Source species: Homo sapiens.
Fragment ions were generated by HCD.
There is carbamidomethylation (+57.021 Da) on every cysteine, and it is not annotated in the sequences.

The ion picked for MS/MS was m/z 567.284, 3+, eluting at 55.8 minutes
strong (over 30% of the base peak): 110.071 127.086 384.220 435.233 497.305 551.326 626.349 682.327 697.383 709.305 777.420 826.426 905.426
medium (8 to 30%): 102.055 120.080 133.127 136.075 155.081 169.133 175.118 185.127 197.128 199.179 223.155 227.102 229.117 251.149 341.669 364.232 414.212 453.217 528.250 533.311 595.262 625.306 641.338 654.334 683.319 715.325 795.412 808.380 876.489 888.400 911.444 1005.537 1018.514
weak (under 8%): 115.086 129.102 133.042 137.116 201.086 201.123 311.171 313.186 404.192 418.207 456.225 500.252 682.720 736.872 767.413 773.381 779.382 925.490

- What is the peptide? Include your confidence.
  GPNYLHIPVNCPYR, probability 99%

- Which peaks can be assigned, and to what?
  - 110.07: imm(H)
- 127.09: a2
- 133.04: imm(C(cam))
- 136.08: imm(Y)
- 155.08: b2
- 169.13: int. PV-CO
- 175.12: y1
- 197.13: int. PV
- 223.16: int. LH-CO
- 251.15: int. LH
- 311.17: int. PVN
- 341.67: b6(2+)
- 364.23: int. LHI
- 414.21: int. YLH
- 418.21: y3-NH3
- 435.23: y3
- 453.22: y7(2+)
- 595.26: y4
- 625.31: int. PNYLH
- 654.33: a6
- 682.33: b6
- 709.31: y5
- 767.41: a7
- 773.38: y12(2+)
- 795.41: b7
- 808.38: y6
- 888.40: y7-NH3
- 905.43: y7
- 1018.51: y8

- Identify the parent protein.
  Catalase (CAT, P04040), residues 367 to 380.

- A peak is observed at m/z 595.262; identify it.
  The ion at m/z 595.262 is y4, corresponding to the last 4 residues (CPYR), charge 1+.